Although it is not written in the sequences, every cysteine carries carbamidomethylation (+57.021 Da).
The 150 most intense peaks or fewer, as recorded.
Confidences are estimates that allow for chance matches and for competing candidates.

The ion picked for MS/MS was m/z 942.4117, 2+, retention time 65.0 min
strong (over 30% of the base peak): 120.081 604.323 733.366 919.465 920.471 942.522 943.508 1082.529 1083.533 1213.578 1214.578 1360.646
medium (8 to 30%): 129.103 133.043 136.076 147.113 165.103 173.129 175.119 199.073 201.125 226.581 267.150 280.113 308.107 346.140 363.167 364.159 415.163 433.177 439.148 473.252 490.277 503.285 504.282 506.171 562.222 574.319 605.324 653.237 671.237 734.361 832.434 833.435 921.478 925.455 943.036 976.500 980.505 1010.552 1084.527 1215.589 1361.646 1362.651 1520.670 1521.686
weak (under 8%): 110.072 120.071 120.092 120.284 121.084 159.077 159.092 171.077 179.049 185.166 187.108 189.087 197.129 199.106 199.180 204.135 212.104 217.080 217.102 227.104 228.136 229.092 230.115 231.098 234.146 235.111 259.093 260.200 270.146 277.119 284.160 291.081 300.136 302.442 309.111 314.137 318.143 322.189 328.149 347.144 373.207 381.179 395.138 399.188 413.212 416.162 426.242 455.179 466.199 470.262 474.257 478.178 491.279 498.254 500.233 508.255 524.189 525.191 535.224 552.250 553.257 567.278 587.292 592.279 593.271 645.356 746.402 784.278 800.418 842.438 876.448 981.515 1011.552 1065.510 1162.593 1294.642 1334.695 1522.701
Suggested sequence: ESFCFMYSVENPAFR
Posterior probability: 0.99
Alternative assignments: none found
Formula: C85H118N20O25S2; Explained intensity: 61%; Bond coverage: 12 of 14; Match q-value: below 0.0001; Precursor neutral mass: 1882.809 Da; Stretches of unproven order: E1-S2, P12-A13
Labelled peaks:
imm F: 120.081
imm F M+1: 121.084
imm C(cam): 133.043
imm Y: 136.076
y1: 175.119
int SV: 187.108
a2: 189.087
b2-H2O: 199.073
int NP: 212.104
b2: 217.080
int SF: 235.111
int FC-CO: 280.113
int FC: 308.107
int FC M+1: 309.111
y2: 322.189
b3-H2O: 346.140
b3-H2O M+1: 347.144
int SFC: 395.138
int CFM: 439.148
int FCF: 455.179
y4-NH3: 473.252
y4-NH3 M+1: 474.257
y4: 490.277
y4 M+1: 491.279
b4-H2O: 506.171
b4: 524.189
b4 M+1: 525.191
y5-NH3: 587.292
y5: 604.323
y5 M+1: 605.324
b5-H2O: 653.237
y6: 733.366
b6-H2O: 784.278
y7: 832.434
y7 M+1: 833.435
y8: 919.465
y8 M+1: 920.471
y8 M+2: 921.478
y9-NH3: 1065.510
y9: 1082.529
y9 M+1: 1083.533
y9 M+2: 1084.527
y10: 1213.578
y10 M+1: 1214.578
y10 M+2: 1215.589
y11: 1360.646
y11 M+1: 1361.646
y11 M+2: 1362.651
y12: 1520.670
y12 M+1: 1521.686
y12 M+2: 1522.701
Likely also present: TVTETAVATSVTETSVATSVPETAVATSVTETAAPATSK, 4+, precursor 942.49. Ions: y1 147.113, b2 201.125, y2 234.146, y5 503.285, y6 574.319, y7 645.356, y8 746.402, y10 976.500, y12 1162.593

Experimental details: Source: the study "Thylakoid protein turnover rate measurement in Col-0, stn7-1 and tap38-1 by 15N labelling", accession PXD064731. Sample from Arabidopsis thaliana. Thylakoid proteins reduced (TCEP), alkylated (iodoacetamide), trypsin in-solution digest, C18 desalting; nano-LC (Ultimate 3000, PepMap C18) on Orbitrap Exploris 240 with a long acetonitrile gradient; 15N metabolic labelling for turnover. Recorded for this sample: strain: Col-0; genotype: wild type; treatment: 15N metabolic labelling. Proteolytic enzyme: trypsin. Acquisition: HCD on Orbitrap Exploris 240.